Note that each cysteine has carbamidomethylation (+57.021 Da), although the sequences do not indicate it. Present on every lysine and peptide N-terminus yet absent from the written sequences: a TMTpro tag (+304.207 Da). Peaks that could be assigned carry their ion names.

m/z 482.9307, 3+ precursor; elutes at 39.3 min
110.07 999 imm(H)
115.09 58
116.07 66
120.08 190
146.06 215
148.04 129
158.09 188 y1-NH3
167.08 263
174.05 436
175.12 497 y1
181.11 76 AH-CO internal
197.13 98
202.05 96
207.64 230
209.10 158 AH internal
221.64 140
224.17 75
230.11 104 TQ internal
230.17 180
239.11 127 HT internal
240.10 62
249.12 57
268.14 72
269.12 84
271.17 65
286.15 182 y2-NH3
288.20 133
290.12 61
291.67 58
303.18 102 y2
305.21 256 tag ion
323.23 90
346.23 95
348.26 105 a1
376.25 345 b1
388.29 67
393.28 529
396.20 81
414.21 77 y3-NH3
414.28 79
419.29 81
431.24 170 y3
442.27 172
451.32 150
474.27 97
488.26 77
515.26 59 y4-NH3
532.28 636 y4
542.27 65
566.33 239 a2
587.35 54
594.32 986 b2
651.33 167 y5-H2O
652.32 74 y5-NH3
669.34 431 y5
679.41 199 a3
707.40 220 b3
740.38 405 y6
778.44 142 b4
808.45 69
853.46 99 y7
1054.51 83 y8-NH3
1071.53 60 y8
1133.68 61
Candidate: AW[Dioxidation]IAHTQQR (confidence 0.90)
Mods: dioxidation on W2
Monoisotopic mass: 1445.7700 Da
Cleavages seen: 8 of 8
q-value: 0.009
Protein match: Reticulocalbin-3 (Rcn3, Q8BH97)
Observed mass: 1445.770 Da

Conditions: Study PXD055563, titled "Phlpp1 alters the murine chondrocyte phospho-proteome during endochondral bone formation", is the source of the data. Species sampled: Mus musculus. The enzyme used for digestion was trypsin. The experiment used Orbitrap Fusion Lumos as its mass spectrometer.